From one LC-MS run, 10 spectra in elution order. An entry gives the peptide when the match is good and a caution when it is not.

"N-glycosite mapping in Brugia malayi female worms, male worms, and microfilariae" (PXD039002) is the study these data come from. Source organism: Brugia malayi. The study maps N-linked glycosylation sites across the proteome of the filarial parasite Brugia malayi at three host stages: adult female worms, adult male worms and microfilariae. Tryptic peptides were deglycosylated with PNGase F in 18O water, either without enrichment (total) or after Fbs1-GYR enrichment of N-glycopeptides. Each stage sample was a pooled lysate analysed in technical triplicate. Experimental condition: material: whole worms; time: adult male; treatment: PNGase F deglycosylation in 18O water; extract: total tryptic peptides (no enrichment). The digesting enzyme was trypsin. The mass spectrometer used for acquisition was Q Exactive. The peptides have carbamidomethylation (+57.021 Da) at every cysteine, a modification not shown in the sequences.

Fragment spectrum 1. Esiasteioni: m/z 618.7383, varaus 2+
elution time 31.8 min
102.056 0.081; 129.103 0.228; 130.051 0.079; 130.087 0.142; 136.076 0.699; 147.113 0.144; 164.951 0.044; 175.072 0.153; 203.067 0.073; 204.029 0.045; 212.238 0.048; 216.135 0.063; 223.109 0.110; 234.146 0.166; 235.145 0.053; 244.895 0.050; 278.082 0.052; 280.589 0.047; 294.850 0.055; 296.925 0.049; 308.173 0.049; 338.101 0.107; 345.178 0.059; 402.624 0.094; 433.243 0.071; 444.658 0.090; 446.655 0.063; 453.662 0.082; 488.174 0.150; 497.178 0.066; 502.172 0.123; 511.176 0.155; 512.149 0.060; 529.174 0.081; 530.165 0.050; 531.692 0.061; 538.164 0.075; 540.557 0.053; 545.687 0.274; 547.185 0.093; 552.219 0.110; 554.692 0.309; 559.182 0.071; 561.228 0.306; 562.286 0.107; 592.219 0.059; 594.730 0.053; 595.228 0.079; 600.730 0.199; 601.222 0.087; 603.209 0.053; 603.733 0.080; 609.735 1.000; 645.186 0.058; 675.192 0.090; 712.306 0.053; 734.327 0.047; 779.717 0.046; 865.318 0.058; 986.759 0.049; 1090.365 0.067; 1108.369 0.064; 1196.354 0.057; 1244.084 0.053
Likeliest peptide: unidentified

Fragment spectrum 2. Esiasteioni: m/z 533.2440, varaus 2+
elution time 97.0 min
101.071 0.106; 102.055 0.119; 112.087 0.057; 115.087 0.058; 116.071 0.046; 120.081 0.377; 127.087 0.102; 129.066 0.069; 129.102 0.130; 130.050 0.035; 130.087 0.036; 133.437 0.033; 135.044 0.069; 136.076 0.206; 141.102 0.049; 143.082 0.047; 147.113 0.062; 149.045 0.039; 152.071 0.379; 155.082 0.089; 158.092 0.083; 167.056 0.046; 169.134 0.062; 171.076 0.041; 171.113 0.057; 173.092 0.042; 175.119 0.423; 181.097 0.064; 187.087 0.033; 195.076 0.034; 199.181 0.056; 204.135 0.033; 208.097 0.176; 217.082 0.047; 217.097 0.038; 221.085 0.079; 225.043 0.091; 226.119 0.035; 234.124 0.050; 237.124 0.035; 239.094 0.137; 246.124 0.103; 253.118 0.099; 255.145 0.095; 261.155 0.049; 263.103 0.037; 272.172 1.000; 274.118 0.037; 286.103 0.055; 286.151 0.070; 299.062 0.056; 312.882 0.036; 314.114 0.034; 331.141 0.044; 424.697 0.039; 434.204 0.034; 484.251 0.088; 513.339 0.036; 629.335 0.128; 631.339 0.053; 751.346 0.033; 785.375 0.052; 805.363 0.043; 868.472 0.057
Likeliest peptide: not identified

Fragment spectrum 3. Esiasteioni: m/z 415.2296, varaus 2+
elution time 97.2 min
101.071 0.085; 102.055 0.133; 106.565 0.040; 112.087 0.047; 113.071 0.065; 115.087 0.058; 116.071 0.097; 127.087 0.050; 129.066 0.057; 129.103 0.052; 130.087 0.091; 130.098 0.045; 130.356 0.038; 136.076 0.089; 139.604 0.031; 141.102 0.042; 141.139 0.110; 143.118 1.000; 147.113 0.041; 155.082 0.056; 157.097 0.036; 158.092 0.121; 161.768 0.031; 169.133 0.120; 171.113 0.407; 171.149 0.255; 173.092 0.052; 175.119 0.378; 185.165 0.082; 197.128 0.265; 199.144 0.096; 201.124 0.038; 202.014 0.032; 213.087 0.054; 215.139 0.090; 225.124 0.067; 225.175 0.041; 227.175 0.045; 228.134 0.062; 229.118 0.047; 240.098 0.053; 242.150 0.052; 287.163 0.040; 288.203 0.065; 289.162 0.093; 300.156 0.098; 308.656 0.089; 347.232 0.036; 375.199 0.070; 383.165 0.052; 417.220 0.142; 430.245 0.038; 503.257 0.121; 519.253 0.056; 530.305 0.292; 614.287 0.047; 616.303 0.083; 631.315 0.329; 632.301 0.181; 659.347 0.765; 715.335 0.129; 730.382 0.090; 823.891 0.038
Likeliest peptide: AVELQNR
Probability: 75%
Assigned peaks:
* 101.071 = Q immonium
* 102.055 = E immonium
* 112.087 = R-NH3 immonium
* 143.118 = a2
* 158.092 = y1-NH3
* 171.113 = b2
* 175.119 = y1
* 201.124 = VE-CO internal
* 229.118 = VE internal
* 242.150 = LQ internal
* 289.162 = y2
* 300.156 = b3
* 417.220 = y3
* 530.305 = y4
* 659.347 = y5

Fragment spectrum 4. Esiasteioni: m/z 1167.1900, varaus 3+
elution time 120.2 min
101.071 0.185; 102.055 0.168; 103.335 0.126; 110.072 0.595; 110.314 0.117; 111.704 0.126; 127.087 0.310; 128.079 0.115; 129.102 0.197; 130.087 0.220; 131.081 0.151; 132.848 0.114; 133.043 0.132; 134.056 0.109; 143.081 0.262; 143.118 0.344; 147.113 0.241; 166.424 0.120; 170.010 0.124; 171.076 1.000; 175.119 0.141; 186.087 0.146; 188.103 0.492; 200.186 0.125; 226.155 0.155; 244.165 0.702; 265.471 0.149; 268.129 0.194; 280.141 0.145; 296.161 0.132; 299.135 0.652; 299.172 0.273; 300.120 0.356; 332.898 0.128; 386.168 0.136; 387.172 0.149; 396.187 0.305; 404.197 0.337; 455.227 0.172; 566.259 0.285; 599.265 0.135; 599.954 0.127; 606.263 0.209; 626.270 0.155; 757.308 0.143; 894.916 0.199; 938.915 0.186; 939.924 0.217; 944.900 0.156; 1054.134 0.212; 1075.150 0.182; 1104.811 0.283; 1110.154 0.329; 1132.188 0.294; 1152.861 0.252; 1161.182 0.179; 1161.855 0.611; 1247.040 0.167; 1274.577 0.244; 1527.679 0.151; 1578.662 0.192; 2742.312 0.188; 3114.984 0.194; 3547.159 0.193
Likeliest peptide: unidentified

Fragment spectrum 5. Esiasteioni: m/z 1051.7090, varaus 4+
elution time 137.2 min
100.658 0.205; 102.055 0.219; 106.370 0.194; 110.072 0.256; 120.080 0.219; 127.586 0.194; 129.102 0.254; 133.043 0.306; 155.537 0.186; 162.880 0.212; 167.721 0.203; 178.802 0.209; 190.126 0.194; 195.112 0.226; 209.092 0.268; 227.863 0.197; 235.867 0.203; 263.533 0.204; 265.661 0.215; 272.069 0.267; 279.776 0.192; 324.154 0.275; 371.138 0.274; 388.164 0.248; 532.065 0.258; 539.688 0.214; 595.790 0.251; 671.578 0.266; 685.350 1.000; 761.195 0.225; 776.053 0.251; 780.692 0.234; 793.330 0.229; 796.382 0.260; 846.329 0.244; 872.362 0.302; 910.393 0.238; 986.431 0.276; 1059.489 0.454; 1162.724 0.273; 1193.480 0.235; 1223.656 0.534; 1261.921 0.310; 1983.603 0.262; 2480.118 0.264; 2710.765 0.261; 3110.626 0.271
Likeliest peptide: unknown

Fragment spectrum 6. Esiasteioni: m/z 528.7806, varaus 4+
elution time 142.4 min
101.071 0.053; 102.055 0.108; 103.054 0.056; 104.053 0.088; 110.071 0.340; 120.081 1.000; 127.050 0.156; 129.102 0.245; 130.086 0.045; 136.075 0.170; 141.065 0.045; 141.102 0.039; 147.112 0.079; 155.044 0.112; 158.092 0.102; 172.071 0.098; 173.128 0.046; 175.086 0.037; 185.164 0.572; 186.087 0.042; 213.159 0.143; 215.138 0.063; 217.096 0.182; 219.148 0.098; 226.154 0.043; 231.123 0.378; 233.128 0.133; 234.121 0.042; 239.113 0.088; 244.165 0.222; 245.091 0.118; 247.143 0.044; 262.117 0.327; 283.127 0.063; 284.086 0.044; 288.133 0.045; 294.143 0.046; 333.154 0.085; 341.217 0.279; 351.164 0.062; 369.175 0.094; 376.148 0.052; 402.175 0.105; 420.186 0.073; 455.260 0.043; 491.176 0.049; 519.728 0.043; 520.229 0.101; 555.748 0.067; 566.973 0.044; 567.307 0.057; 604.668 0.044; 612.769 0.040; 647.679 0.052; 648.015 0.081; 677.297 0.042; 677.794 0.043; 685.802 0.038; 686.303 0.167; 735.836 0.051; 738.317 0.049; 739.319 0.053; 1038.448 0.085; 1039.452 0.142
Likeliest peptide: unidentified

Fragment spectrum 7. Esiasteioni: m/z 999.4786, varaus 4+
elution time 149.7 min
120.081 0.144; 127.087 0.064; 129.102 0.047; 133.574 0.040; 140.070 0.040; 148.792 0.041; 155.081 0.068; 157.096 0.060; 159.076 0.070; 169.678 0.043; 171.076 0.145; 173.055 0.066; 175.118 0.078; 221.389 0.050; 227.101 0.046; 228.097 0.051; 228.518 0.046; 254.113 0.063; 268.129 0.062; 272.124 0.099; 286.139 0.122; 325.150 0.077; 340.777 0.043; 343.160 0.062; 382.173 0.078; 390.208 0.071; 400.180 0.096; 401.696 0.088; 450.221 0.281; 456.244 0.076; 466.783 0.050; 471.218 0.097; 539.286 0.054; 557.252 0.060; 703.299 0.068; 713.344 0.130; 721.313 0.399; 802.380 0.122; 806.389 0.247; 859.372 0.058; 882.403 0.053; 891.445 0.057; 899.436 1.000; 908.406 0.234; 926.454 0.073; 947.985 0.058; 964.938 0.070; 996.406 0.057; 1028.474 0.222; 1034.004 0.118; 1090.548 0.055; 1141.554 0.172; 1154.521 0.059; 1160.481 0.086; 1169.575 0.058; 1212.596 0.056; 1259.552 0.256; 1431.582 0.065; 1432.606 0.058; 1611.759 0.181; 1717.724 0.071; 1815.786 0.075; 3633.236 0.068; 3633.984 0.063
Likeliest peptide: unassigned

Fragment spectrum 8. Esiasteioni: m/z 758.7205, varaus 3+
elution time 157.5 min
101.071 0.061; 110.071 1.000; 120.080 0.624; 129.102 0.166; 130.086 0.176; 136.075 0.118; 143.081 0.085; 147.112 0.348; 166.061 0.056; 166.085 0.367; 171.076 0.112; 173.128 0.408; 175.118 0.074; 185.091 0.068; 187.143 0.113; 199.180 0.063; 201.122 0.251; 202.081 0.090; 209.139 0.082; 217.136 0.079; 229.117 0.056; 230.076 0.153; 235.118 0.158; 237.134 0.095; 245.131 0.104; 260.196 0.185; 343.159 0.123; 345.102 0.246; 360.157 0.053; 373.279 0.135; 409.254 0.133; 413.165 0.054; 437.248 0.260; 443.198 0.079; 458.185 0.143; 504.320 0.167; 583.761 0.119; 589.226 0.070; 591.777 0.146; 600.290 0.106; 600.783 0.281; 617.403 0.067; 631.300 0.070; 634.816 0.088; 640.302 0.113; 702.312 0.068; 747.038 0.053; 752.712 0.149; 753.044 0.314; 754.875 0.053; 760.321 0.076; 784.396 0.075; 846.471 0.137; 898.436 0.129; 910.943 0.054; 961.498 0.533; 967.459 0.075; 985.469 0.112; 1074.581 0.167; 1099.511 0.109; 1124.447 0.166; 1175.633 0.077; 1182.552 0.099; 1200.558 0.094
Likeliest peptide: unidentified

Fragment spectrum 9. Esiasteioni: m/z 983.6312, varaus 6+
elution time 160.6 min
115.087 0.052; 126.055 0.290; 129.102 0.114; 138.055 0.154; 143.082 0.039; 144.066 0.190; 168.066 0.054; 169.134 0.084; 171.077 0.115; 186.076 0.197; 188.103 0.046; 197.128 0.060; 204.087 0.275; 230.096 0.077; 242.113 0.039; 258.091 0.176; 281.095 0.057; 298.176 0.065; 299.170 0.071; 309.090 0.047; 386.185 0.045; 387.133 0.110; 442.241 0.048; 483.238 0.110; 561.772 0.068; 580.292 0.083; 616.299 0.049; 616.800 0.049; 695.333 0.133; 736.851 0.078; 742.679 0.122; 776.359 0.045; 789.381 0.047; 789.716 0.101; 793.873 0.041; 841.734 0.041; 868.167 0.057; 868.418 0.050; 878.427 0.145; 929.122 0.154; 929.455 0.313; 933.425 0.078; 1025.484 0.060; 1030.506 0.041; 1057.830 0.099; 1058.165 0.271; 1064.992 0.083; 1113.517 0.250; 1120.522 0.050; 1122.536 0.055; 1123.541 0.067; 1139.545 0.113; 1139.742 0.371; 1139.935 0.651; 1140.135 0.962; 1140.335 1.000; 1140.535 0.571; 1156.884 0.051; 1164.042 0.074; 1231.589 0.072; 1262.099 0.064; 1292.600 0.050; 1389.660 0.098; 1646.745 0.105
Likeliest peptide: unidentified

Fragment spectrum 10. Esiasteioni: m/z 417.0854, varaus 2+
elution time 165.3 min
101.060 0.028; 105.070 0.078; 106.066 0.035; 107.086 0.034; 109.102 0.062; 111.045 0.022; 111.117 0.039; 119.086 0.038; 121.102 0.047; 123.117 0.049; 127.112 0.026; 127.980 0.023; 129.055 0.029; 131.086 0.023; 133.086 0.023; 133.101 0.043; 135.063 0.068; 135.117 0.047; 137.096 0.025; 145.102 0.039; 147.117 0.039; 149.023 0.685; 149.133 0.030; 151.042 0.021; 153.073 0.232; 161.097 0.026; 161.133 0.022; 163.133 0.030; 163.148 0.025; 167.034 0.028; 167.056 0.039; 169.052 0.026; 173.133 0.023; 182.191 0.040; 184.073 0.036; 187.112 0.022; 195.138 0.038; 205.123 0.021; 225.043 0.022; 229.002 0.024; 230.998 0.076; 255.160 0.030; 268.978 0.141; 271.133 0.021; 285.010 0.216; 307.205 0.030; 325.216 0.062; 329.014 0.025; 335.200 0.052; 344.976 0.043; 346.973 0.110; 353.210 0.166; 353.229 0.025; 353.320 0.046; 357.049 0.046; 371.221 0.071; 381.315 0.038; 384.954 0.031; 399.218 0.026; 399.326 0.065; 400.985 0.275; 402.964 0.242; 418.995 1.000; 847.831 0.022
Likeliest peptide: no peptide assigned